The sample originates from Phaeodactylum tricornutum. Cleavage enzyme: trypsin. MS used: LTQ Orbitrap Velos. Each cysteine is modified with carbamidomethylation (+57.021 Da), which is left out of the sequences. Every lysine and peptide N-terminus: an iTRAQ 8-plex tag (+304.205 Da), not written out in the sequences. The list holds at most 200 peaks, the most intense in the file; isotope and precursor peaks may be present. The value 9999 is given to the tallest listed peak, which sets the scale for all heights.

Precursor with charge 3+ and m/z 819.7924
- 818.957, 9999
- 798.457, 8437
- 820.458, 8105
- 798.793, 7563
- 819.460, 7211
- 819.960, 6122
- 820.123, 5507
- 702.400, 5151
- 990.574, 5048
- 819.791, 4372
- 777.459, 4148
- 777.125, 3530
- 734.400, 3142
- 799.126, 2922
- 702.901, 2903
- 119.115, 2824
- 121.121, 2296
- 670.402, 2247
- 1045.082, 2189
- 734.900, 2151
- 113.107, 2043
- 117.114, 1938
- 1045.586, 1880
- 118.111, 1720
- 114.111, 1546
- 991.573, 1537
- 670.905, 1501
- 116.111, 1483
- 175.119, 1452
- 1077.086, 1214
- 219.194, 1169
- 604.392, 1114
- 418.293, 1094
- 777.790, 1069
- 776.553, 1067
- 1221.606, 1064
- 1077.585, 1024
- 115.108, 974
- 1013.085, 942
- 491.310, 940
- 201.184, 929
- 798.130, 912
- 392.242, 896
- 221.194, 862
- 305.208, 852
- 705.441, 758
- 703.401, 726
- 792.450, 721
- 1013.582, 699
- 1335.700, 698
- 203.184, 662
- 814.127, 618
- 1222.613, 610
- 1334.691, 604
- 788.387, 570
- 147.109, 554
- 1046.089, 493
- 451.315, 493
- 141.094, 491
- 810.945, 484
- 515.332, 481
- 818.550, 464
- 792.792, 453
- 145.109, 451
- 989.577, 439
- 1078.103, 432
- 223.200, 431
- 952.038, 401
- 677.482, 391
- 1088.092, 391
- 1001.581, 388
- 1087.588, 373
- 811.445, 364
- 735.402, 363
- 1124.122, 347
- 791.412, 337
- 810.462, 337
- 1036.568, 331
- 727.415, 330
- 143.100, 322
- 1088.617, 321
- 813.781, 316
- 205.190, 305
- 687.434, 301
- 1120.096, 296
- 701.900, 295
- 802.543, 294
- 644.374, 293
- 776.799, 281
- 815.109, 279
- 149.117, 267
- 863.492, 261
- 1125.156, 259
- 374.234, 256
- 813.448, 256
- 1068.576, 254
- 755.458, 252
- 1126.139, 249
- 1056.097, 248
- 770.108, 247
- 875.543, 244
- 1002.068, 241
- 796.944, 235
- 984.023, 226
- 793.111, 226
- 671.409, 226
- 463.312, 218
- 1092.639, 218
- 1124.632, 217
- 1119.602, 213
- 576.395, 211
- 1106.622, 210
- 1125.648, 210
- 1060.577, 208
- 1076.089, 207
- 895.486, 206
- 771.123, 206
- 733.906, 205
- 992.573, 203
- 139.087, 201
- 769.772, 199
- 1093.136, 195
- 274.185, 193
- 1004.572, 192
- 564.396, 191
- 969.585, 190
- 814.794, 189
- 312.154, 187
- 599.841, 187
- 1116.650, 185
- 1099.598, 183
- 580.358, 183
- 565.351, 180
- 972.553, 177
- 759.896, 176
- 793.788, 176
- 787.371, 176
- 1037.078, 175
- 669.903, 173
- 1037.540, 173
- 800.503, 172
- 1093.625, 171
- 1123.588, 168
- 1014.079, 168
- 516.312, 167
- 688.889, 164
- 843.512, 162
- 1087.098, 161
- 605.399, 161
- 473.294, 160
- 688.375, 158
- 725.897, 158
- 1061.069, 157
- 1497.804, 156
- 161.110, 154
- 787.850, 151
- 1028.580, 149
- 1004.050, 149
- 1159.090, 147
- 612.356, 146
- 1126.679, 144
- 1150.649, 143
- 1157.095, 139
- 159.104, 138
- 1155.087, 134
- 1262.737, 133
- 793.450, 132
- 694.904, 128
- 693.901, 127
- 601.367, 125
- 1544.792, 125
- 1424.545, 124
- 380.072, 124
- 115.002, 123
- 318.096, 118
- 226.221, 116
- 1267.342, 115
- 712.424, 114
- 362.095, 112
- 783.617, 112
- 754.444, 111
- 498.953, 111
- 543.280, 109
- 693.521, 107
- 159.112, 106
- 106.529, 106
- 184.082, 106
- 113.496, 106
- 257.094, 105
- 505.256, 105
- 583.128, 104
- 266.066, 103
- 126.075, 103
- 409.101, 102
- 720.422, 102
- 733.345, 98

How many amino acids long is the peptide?
Peptide length = 17 residues.

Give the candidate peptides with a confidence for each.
{"SVLTLGDPM[Oxidation]KM[Oxidation]EGAIVR": 0.99}

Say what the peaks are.
113.107 tag reporter; 114.111 tag reporter; 115.108 tag reporter; 116.111 tag reporter; 117.114 tag reporter; 118.111 tag reporter; 119.115 tag reporter; 121.121 tag reporter; 175.119 y1; 274.185 y2; 392.242 b1; 463.312 a2; 473.294 b2-H2O; 491.310 b2; 515.332 y5; 576.395 a3; 580.358 y8-CH4SO²⁺; 604.392 b3; 605.399 b3 iso1; 612.356 y8²⁺; 644.374 y6; 687.434 b4-H2O; 702.400 y10-CH4SO²⁺; 702.901 y10-CH4SO²⁺ iso1; 703.401 y10-CH4SO²⁺ iso2; 705.441 b4; 725.897 y10-NH3²⁺; 734.400 y10²⁺; 734.900 y10²⁺ iso1; 735.402 y10²⁺ iso2; 791.412 y7; 798.457 precursor-CH4SO³⁺; 798.793 precursor-CH4SO³⁺ iso1; 799.126 precursor-CH4SO³⁺ iso2; 800.503 b5-H2O; 814.127 precursor-NH3³⁺; 819.791 precursor³⁺; 820.123 precursor³⁺ iso1; 820.458 precursor³⁺ iso2; 875.543 b6; 972.553 b7-H2O; 984.023 y15²⁺; 990.574 b7; 991.573 b7 iso1; 992.573 b7 iso2

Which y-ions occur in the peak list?
y1, y2, y5, y6, y7, y8, y10 and y15.

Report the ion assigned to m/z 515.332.
The signal at m/z 515.332 corresponds to y5, namely the last 5 residues (GAIVR), charge 1+.

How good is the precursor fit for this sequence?
Expected m/z 819.7937; deviation -1.6 ppm.

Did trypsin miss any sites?
Total missed: 1 (after K10).